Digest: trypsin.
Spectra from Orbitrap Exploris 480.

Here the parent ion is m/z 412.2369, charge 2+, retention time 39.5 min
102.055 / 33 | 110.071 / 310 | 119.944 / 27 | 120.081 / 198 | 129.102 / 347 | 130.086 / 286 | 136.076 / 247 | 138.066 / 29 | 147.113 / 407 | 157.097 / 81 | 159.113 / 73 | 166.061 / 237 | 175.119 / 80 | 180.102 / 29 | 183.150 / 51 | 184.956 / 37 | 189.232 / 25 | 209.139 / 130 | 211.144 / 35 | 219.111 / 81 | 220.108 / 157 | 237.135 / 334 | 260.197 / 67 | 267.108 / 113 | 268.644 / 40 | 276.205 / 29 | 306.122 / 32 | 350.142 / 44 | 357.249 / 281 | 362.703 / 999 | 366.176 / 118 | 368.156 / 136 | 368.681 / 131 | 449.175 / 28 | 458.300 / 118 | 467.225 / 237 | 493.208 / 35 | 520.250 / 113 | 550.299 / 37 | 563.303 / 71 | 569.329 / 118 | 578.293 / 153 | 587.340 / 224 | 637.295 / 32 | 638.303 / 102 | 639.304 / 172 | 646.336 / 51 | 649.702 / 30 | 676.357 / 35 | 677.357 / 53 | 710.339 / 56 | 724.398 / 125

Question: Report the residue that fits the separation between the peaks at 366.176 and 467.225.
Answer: Observed 101.049, residue mass 101.048, matched to threonine (T).

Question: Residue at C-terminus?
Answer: K (lysine).

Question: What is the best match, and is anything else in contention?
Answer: VHETPLK (confident, 99%)

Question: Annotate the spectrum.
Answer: 102.055 (immonium E); 110.071 (immonium H); 129.102 (y1-H2O); 130.086 (y1-NH3); 147.113 (y1); 183.150 (PL-CO internal); 209.139 (a2); 211.144 (PL internal); 237.135 (b2); 260.197 (y2); 267.108 (HE internal); 357.249 (y3); 362.703 (y6++); 366.176 (b3); 368.156 (HET internal); 458.300 (y4); 467.225 (b4); 569.329 (y5-H2O); 587.340 (y5); 677.357 (b6); 724.398 (y6)

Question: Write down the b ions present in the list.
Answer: b2, b3, b4 and b6.

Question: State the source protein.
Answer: Probable 2-methylcitrate dehydratase (PDH1, Q12428), residues 48 to 54.

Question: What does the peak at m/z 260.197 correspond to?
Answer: The peak at m/z 260.197 is the ion y2, which here means the last 2 residues (LK), charge 1+.

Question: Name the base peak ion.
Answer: The ion y6++ gives the peak at m/z 362.703; it corresponds to the last 6 residues (HETPLK), charge 2+.